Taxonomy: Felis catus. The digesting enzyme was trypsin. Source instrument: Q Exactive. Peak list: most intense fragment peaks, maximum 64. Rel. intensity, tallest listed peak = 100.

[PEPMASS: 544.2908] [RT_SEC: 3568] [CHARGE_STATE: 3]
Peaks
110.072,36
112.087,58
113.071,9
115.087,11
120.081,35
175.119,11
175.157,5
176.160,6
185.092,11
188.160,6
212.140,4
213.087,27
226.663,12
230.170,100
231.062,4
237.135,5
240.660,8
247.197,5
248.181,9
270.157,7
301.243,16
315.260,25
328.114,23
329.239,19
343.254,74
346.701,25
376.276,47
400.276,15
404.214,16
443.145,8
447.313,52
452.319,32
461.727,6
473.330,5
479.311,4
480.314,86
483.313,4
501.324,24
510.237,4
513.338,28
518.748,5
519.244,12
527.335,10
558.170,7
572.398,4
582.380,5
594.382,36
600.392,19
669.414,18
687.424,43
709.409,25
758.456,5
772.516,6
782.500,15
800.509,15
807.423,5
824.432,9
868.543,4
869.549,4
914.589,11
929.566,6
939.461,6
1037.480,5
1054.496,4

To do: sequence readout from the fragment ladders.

The neutral mass calculated from the precursor m/z 544.2908 and charge 3+ is 1629.851 Da.

The y series goes from the C-terminus, and its starting value is water plus a proton (19.018):
y1 376.276: +357.258 = K(+229.16)
y2 447.313: +71.037 = A
y3 594.382: +147.069 = F
y4 709.409: +115.027 = D
y5 824.432: +115.023 = a mass that would fit D
y6 939.461: +115.029 = D
y7 1054.496: +115.035 = D
The whole peptide (MH+) lies 576.36 above the last y ion, matching an unread stretch

In the b series, reading runs from the N-terminus and begins at a proton (1.007):
b1 343.254: +342.247 = L/I with the terminal +229.16
b2 480.314: +137.060 = H
b(n) 807.423: +327.109 = an unread stretch
b(n) 1037.480: +230.057 = a mass that would fit D + D
Going from the last b ion to the whole peptide (MH+ minus water): 575.37 = an unread stretch

The complement of y 1054.496 lies 97.06 from b 480.314: P

Partial sequence: (tmt)-LHPDD[115.023]DFAK(tmt). L stands for leucine or isoleucine, which have the same mass.

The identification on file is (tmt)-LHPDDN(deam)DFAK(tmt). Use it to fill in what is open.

Gap 115.023 -> N(deam) (115.027)
Its calculated mass is 1629.840 Da, and the precursor gives 1629.851.

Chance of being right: 99%
Annotation: y1 (376.28), y2 (447.31), y3 (594.38), y4 (709.41), y5 (824.43), y6 (939.46), y7 (1054.50), b1 (343.25), b2 (480.31), b2^2 (240.66), b4^2 (346.70), b5 (807.42), b5^2 (404.21), b6^2 (461.73), b7 (1037.48), b7^2 (519.24), y7-H2O^2 (518.75), b7-H2O^2 (510.24), a1 (315.26), a2 (452.32), internal PD-CO (185.09), internal PD (213.09), internal DD (231.06), internal PDD (328.11), internal PDDN(deam) (443.15), internal PDDN(deam)D (558.17), immonium H (110.07), immonium F (120.08), tag ion (230.17)